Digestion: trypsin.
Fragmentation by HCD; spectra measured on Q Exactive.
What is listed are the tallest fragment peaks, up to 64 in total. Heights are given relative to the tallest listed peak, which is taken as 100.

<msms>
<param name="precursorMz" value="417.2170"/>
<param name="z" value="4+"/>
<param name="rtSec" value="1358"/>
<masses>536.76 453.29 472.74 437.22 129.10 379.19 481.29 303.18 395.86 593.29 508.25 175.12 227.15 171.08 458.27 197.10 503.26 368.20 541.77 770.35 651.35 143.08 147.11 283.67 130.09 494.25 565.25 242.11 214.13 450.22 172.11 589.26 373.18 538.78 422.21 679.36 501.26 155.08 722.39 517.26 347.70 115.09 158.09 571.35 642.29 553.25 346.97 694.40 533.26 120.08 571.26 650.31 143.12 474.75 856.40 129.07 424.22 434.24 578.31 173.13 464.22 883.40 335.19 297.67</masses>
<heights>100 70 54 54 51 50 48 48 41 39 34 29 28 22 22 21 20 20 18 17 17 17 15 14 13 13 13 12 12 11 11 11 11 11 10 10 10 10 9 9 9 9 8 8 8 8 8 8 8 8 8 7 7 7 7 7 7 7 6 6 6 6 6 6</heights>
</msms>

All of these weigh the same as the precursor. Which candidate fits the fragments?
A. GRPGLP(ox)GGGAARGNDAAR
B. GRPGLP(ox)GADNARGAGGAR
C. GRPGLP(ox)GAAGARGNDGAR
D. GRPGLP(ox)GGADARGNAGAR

C

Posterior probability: 90%
Fragment annotation: 536.76 y12++; 453.29 a5; 472.74 y10++; 437.22 y9++; 481.29 b5; 303.18 y3; 395.86 y13+++; 593.29 y13++; 508.25 y11++; 175.12 y1; 171.08 P(ox)G internal; 197.10 b2-NH3; 368.20 b4; 651.35 b7; 143.08 AA internal; 242.11 P(ox)GA internal; 214.13 b2; 589.26 y6; 373.18 y7++; 155.08 PG internal; 722.39 b8; 115.09 AA-CO internal; 158.09 y1-NH3; 694.40 a8; 571.26 y6-H2O; 856.40 y9-NH3; 129.07 GA internal; 464.22 y10-NH3++; 297.67 b6++